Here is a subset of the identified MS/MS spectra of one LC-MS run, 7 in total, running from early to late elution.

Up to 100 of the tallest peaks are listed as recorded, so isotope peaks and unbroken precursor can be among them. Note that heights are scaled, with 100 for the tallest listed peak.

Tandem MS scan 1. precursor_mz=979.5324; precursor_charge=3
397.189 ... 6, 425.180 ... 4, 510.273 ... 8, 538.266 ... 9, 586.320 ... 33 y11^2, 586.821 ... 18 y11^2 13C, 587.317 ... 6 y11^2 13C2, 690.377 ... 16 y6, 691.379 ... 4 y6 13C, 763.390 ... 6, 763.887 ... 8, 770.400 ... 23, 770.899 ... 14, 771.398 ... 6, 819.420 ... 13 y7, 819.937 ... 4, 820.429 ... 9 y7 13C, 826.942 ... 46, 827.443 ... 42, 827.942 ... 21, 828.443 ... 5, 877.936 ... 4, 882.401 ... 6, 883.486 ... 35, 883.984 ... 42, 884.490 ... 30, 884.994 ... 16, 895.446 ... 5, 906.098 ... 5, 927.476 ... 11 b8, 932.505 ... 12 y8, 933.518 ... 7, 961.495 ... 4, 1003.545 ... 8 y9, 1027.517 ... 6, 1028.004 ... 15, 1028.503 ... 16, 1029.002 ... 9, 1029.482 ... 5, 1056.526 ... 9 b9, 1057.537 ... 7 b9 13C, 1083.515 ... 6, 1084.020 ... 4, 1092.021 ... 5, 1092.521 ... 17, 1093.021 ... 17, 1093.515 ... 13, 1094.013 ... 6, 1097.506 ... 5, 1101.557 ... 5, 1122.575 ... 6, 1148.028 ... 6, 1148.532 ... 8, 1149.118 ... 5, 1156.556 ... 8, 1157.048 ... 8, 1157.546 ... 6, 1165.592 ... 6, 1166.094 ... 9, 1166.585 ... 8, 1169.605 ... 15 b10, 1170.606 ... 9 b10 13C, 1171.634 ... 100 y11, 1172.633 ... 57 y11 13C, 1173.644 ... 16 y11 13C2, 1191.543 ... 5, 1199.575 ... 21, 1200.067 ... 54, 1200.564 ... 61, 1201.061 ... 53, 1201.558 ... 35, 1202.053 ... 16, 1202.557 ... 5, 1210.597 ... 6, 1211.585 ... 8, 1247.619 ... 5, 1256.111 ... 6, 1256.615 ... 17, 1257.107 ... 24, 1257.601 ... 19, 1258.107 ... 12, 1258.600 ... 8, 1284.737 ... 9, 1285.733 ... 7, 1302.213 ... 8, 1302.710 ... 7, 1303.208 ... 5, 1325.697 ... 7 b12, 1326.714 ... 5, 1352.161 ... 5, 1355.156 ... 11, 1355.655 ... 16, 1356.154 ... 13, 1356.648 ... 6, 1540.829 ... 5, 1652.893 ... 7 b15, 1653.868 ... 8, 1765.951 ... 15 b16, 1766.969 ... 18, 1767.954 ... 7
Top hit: NITNEELLELGVDVLIPAAIENQITSK
Certainty: very high, 99%
Competing matches: n/a
Modifications: none
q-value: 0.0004
Precursor neutral mass: 2935.575 Da
Order not shown by the fragments: N1-L8, G11-V12, D13-L15, P17-A18, N22-K27

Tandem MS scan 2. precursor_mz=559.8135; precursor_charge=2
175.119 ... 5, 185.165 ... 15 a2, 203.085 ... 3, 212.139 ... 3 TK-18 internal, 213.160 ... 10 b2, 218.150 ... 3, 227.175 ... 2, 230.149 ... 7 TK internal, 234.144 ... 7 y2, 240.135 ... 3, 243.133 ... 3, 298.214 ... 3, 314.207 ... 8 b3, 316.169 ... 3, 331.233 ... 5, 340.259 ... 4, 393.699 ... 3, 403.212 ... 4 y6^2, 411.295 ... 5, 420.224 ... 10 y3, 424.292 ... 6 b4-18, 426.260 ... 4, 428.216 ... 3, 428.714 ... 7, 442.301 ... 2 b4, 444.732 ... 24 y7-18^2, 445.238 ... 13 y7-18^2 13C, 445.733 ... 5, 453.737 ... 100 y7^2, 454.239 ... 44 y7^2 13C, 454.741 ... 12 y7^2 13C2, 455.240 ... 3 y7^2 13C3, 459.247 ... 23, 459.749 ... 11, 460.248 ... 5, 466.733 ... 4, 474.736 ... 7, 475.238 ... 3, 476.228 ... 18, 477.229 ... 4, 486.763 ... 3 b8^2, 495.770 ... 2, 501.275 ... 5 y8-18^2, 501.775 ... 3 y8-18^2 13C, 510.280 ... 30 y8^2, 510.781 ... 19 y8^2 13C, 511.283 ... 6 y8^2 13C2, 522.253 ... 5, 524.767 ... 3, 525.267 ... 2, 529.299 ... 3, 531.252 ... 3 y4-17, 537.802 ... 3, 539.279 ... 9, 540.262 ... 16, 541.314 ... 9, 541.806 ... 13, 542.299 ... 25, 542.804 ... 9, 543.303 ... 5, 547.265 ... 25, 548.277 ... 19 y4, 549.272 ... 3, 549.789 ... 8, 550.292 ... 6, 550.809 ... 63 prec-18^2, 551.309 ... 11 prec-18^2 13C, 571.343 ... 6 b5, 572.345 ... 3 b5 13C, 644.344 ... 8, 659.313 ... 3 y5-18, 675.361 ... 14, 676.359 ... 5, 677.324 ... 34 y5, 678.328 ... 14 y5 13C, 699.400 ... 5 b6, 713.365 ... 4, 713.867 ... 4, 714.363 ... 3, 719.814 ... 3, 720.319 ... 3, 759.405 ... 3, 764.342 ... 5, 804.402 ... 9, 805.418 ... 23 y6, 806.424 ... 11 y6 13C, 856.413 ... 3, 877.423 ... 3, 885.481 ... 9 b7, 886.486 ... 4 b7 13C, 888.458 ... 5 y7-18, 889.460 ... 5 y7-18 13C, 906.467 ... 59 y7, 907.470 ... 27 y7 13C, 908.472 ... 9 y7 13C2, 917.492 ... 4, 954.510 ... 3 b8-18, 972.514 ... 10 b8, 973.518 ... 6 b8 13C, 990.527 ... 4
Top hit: VLTKEQWSK
Certainty: very high, 99%
Competing matches: n/a
Modifications: none
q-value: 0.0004
Precursor neutral mass: 1117.612 Da
Order not shown by the fragments: none

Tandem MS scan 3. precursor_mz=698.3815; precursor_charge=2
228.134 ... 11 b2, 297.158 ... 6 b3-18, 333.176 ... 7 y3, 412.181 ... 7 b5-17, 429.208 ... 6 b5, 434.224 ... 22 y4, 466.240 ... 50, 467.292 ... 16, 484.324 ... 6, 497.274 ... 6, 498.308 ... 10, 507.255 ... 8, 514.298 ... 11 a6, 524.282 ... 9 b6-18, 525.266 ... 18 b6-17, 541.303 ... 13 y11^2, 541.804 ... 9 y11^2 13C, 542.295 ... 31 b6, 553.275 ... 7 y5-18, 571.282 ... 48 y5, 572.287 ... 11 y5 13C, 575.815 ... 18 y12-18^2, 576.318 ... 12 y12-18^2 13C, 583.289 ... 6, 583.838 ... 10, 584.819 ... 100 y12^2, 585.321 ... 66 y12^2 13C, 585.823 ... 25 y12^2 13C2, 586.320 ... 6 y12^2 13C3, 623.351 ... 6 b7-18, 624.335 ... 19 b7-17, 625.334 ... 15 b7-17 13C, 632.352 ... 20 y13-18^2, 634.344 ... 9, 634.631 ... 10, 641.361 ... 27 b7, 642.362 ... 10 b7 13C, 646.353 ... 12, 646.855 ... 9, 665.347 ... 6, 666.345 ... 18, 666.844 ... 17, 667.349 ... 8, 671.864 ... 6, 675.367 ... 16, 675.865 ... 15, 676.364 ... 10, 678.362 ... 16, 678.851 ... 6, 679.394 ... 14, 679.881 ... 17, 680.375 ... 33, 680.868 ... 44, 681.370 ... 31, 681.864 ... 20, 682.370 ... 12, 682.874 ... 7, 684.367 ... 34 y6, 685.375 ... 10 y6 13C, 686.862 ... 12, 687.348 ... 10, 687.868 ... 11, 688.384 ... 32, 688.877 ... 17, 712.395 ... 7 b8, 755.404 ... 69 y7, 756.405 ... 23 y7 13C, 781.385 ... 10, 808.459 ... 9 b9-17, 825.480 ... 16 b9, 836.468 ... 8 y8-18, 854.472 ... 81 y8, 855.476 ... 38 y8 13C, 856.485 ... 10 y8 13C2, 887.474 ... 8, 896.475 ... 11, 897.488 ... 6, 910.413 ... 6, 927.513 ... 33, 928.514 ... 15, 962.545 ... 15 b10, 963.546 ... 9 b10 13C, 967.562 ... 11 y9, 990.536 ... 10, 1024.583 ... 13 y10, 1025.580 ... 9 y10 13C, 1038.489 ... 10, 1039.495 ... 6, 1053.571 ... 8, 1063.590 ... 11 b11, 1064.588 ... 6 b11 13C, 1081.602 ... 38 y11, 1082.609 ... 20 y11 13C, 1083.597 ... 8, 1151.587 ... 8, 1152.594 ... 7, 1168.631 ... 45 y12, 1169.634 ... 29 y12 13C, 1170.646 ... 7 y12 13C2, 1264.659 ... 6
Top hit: NLSGGIVAIHTGEK
Certainty: very high, 99%
Competing matches: n/a
Modifications: none
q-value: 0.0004
Precursor neutral mass: 1394.748 Da
Order not shown by the fragments: N1-L2, G12-K14

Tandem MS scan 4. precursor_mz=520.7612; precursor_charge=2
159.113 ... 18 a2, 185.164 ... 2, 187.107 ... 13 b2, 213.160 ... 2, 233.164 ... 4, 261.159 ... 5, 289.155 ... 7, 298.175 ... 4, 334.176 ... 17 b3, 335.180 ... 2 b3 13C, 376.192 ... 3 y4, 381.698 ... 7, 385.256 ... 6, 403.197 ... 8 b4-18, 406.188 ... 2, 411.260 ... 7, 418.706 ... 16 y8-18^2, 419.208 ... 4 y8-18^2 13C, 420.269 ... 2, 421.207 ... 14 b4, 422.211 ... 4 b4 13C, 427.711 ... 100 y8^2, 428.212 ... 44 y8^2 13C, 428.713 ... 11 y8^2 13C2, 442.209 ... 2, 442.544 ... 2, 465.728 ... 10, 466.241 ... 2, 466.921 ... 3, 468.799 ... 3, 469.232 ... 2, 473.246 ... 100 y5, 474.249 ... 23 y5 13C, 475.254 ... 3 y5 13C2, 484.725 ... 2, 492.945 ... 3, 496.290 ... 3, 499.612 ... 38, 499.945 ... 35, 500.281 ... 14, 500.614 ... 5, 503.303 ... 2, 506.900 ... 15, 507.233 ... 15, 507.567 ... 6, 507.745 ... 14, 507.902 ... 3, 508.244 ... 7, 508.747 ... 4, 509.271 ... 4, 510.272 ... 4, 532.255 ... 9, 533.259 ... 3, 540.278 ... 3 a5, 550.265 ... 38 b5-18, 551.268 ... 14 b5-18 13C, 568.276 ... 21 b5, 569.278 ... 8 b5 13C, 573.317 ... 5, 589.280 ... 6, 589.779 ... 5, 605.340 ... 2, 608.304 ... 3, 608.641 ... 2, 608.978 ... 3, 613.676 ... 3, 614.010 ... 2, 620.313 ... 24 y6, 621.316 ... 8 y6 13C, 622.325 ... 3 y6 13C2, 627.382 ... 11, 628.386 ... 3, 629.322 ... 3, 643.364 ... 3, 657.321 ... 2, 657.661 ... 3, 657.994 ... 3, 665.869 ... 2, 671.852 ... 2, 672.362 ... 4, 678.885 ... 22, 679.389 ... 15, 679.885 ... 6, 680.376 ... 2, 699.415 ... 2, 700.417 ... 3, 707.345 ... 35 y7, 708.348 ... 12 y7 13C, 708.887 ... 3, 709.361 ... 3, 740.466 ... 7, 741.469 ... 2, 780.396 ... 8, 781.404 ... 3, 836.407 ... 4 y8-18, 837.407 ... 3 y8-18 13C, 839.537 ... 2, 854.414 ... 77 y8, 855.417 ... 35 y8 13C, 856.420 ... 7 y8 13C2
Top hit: SVFSFPGGSR
Certainty: very high, 99%
Competing matches: n/a
Modifications: none
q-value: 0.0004
Precursor neutral mass: 1039.508 Da
Order not shown by the fragments: S1-V2, G7-R10

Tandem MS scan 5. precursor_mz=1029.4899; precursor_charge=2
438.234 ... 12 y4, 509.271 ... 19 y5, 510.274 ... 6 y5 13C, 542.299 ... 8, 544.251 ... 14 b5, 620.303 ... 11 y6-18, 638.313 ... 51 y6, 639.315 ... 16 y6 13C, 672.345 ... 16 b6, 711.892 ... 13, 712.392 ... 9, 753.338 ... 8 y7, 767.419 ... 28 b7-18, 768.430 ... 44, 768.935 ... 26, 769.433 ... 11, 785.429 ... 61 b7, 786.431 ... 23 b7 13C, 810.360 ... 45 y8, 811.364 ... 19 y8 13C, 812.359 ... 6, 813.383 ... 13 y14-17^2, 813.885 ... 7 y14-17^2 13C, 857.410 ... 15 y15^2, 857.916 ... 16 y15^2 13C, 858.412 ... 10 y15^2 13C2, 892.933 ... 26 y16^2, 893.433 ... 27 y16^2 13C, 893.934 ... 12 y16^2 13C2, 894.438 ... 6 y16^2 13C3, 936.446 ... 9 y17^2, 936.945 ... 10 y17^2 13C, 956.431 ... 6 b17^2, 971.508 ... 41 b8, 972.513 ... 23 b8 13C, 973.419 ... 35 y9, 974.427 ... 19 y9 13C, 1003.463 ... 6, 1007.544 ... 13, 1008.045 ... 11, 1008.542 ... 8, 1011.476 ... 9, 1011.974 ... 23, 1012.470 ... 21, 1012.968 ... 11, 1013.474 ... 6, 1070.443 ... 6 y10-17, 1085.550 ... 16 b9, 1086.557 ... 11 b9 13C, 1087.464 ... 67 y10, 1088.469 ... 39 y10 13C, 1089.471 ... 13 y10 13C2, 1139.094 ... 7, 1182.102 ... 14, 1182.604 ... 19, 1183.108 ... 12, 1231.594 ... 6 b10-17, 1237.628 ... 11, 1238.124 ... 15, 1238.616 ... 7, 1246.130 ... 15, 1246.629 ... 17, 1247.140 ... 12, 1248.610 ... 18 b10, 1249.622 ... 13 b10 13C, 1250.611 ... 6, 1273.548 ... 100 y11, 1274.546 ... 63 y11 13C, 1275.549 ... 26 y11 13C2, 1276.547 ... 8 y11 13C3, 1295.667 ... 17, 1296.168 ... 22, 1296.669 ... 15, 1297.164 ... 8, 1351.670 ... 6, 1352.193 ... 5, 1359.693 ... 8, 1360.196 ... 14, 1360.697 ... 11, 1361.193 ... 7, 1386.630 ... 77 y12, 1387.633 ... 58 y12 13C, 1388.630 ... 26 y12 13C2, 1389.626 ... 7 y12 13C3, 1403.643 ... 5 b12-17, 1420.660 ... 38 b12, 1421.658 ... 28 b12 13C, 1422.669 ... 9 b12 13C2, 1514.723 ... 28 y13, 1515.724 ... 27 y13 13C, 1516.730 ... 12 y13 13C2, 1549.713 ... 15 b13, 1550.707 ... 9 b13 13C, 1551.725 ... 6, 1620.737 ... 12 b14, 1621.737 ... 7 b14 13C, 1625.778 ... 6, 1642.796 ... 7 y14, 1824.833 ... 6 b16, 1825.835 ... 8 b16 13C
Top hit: WSAAQKLWNYGDEAGFSK
Certainty: very high, 99%
Competing matches: n/a
Modifications: none
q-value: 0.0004
Precursor neutral mass: 2056.965 Da
Order not shown by the fragments: G15-F16

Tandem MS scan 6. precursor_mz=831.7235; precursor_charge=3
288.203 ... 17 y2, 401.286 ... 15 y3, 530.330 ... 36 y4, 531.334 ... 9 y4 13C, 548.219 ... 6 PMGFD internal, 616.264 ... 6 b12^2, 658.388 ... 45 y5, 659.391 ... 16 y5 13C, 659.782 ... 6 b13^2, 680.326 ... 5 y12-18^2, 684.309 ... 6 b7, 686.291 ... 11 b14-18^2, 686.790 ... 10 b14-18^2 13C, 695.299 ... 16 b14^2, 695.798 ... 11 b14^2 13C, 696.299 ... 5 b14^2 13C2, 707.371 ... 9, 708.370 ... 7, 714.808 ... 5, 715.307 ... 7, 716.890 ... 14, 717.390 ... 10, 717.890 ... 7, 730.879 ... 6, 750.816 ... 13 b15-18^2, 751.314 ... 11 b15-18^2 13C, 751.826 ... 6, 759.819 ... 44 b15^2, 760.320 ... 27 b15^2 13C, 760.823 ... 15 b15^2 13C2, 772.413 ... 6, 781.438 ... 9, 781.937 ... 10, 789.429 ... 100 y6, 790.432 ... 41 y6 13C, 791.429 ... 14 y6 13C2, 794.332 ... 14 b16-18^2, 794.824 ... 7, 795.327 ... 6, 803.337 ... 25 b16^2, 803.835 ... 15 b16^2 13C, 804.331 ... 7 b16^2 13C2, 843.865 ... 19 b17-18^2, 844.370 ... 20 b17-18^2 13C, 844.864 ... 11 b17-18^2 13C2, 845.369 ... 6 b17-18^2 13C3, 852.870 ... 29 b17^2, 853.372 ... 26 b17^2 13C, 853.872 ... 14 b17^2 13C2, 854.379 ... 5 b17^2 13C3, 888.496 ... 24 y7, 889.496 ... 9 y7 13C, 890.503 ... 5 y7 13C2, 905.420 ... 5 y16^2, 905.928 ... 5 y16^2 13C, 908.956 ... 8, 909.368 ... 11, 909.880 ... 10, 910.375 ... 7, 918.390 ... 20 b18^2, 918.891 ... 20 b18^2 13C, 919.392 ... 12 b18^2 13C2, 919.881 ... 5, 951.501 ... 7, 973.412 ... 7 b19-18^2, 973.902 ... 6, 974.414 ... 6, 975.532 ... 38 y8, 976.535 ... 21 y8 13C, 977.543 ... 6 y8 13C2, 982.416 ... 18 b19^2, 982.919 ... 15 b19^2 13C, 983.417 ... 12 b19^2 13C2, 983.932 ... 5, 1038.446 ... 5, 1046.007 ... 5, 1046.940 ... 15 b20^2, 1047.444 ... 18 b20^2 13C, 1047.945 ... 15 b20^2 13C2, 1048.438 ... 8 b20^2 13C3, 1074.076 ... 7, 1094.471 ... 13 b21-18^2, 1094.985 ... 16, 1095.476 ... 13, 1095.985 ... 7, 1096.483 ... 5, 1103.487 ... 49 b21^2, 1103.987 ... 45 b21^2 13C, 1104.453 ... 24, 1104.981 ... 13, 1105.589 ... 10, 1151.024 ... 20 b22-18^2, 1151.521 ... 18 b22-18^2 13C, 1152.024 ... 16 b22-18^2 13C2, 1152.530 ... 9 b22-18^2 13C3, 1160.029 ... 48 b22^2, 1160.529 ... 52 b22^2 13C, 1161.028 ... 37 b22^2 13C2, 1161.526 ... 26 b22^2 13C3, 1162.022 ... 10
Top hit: ISHAMGSPMGFDSAESVMQEILR
Certainty: very high, 99%
Competing matches: n/a
Modifications: none
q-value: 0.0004
Precursor neutral mass: 2492.149 Da
Order not shown by the fragments: I1-S7, P8-D12

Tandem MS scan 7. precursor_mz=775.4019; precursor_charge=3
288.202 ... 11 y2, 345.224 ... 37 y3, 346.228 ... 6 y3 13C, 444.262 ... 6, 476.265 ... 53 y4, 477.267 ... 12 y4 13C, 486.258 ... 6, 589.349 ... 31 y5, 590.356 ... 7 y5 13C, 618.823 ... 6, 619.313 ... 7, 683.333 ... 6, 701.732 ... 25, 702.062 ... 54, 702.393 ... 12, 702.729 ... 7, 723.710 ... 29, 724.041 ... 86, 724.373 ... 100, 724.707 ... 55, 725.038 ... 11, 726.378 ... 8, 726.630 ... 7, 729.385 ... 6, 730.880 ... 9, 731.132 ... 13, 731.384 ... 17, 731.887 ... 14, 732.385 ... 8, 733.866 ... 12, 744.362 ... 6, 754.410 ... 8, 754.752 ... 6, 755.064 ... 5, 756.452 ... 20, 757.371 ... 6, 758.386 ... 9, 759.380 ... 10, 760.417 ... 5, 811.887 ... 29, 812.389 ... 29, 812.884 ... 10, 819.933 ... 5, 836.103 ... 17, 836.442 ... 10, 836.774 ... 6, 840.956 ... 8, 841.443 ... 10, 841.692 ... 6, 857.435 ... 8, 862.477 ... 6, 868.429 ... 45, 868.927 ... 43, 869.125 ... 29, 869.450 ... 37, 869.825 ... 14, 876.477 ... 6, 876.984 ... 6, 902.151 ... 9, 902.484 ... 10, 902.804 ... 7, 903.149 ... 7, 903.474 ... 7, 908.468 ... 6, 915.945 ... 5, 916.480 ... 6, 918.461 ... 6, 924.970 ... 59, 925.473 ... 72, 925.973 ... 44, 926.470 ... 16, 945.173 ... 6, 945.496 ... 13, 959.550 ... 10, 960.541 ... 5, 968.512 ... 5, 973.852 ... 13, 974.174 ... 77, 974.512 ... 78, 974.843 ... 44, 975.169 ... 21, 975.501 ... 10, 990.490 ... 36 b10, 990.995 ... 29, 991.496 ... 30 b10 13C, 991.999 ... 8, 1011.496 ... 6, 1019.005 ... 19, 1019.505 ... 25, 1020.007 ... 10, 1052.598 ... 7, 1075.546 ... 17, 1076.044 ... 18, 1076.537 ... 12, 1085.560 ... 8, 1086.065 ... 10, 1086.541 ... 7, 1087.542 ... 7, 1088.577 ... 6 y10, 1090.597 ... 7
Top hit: SPAVSNLSFSFVEGEALLMGLR
Certainty: high, 90%
Competing matches: n/a
Modifications: none
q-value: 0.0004
Precursor neutral mass: 2323.184 Da
Order not shown by the fragments: S1-S10, F11-V12, E13-L17, L21-R22

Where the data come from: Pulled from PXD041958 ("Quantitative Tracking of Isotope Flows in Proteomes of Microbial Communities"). Experimental condition: organism: acid mine drainage microbial community; material: biofilm; time: time point 0; setting: laboratory bioreactor, 40 °C, aerobic. Proteolytic enzyme: trypsin. Spectra were acquired by CID fragmentation; the instrument was LTQ Orbitrap Velos.